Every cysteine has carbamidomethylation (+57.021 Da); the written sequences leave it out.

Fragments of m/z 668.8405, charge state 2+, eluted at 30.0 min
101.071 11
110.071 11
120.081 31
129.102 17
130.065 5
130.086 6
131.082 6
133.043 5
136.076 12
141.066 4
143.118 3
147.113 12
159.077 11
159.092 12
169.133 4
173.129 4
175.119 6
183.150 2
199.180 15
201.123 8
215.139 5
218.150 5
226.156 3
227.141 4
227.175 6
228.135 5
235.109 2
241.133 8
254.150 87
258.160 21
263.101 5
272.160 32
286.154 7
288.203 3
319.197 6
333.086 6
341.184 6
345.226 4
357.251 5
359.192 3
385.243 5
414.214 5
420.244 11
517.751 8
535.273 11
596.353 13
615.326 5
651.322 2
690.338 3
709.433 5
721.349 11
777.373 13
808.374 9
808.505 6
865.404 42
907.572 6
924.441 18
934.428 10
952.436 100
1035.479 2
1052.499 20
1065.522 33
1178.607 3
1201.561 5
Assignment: GTLLSGSWDTTAK (confidence 0.99)
Modifications: none
Molecular formula: C58H93N15O21
Precursor mass error: -0.4 ppm
Intensity explained: 63%
From protein: Phospholipase A-2-activating protein (PLAA, Q9Y263)
Measured neutral mass: 1335.666 Da
Residues the ladder does not order: G1-T2
Assigned peaks:
952.436,y9
254.150,b3-H2O
865.404,y8
1065.522,y10
272.160,b3
129.102,y1-H2O
199.180,int LL-CO
147.113,y1
159.092,imm(W)
535.273,y5
420.244,y4
721.349,y6
159.077,b2
934.428,y9-H2O
808.374,y7
201.123,y2-NH3
319.197,y3
227.175,int LL
130.086,y1-NH3
131.082,a2
385.243,b4
215.139,int TL
218.150,y2
357.251,a4
141.066,b2-H2O
1178.607,y11

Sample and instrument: The sample material stems from Homo sapiens. The fragments were produced by HCD.